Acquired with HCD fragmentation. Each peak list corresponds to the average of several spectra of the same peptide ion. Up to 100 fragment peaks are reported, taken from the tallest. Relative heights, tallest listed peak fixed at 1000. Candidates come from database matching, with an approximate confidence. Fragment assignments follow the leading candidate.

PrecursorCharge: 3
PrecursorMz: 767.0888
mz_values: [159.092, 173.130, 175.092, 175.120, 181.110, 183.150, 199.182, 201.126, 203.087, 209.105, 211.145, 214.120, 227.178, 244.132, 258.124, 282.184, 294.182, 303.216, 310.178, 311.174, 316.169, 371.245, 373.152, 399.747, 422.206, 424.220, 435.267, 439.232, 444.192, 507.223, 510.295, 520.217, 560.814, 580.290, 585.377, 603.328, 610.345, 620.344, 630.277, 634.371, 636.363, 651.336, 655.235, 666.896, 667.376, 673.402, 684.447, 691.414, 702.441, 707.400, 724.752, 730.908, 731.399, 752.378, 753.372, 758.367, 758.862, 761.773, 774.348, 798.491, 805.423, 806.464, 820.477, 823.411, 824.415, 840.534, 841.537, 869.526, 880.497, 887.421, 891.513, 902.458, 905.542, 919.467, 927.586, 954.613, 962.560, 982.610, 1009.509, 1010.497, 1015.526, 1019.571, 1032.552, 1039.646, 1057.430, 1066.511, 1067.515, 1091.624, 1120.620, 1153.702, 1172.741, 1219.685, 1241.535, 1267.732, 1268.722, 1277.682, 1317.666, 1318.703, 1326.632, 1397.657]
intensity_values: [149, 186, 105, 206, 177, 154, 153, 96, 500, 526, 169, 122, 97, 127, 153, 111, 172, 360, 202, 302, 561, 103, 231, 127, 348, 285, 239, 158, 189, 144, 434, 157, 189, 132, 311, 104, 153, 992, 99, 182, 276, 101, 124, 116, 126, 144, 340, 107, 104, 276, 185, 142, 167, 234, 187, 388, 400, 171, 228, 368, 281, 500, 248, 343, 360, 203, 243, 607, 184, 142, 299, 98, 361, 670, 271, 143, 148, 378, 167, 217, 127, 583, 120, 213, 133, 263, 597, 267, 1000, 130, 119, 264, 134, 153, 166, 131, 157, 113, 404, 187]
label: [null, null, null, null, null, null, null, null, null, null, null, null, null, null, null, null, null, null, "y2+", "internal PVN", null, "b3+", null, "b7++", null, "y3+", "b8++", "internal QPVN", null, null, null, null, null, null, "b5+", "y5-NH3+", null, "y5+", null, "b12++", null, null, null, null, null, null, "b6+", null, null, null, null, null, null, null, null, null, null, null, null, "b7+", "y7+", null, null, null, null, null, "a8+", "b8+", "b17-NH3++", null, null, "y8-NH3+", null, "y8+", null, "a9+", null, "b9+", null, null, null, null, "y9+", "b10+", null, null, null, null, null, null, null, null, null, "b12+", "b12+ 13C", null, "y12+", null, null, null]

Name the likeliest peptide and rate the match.
RLTTIVNALGNNINGQPVNYK (0.99)

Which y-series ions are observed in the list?
y2, y3, y5, y7, y8, y9 and y12.

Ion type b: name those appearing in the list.
b3, b5, b6, b7, b8, b9, b10 and b12.

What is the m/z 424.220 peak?
At m/z 424.220: y3+, corresponding to the last 3 residues (NYK), charge 1+.